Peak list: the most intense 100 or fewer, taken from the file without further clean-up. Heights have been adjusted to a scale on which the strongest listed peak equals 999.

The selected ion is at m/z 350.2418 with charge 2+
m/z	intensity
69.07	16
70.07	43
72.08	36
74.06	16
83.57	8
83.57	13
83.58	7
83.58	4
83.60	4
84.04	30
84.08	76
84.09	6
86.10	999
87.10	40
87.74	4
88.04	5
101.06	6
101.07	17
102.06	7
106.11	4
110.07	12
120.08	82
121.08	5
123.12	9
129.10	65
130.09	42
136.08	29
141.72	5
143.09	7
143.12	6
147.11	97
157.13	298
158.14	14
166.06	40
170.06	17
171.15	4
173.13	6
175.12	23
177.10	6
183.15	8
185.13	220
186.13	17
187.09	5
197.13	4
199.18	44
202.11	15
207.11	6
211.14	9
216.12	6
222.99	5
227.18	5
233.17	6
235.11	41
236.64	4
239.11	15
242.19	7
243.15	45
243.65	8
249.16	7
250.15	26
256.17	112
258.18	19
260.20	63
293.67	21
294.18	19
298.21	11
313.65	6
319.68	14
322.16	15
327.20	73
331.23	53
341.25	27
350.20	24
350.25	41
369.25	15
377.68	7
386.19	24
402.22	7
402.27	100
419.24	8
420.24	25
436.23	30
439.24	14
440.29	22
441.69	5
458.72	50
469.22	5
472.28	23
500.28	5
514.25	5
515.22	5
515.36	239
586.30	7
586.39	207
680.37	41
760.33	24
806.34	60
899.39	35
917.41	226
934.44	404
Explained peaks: y1 +K (147.11), y2 +I (260.20), y3 +A (331.23), y4 +A (402.27), y5 +L (515.36), y5++ (258.18), y6 +A (586.39), b2 +LA (185.13), b3 +L (298.21), b4 +A (369.25), b5 +A (440.29), y1-H2O (129.10), y1-NH3 (130.09), y2-H2O (242.19), a2 (157.13), a4 (341.25), int ALA (256.17), int ALAA (327.20), immonium K-NH3 (84.08), immonium L/I (86.10), immonium L/I 13C (87.10), a2 13C (158.14), b2 13C (186.13)
Likeliest peptide: LALAAIK 0.90; or LAIAALK 0.05
The I/L forms fit the peaks equally well.
Modifications: none
Elemental formula: C33H62N8O8
Precursor error: -0.0 ppm
Share of listed intensity explained: 60%
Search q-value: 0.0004

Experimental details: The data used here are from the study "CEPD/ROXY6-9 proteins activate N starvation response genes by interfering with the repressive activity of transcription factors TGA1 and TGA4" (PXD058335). The sample was taken from Arabidopsis thaliana. Proximity labeling (TurboID) was used to identify proteins near the glutaredoxin-like protein ROXY9/CEPD in Arabidopsis roots, to understand how CEPDs activate nitrogen starvation response genes through TGA1/TGA4 transcription factors. Roots from UBQ10:HA2-TurboID-ROXY9 lines (cepd quadruple mutant background) and a UBQ10:HA2-TurboID control line, grown under full-nutrition or full-to-low nitrogen transfer regimes, were biotin-labeled in 4 independent experiments. Experimental condition: strain: Col-0; material: root; treatment: biotin 150 µM, 1 h; extract: streptavidin pull-down of biotinylated proteins. Digestion protease: trypsin. The instrument in this experiment was Q Exactive HF. These are deconvoluted peaks, so an ion of higher charge, the precursor included, can appear at its 1+ m/z.